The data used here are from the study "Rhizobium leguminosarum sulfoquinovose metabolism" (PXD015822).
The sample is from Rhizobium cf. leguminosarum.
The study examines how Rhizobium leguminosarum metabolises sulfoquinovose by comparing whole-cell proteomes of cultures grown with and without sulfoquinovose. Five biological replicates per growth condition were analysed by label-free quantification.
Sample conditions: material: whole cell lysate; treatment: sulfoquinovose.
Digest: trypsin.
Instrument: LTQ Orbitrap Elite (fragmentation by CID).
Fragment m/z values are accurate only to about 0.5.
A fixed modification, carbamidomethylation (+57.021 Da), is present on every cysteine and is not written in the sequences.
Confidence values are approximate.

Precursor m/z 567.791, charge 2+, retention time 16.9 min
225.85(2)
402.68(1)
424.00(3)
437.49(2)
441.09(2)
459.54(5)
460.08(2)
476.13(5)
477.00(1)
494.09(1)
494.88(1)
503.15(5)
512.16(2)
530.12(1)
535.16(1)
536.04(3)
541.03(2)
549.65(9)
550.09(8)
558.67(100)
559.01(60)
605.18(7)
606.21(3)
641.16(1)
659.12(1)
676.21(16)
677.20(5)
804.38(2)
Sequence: ESNKAESLTR, very high
Chemical formula: C45H79N15O19 | Intensity explained: 61% | Cleavages seen: 5 of 9 | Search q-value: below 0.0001 | Observed mass: 1133.567 Da
Ion assignments: 441.09 is b4-H2O; 459.54 is y8 2+; 476.13 is y4; 477.00 is y4 iso1; 503.15 is y9 2+; 512.16 is b5-H2O; 530.12 is b5; 558.67 is prec-H2O 2+; 605.18 is y5; 606.21 is y5 iso1; 641.16 is b6-H2O; 676.21 is y6; 677.20 is y6 iso1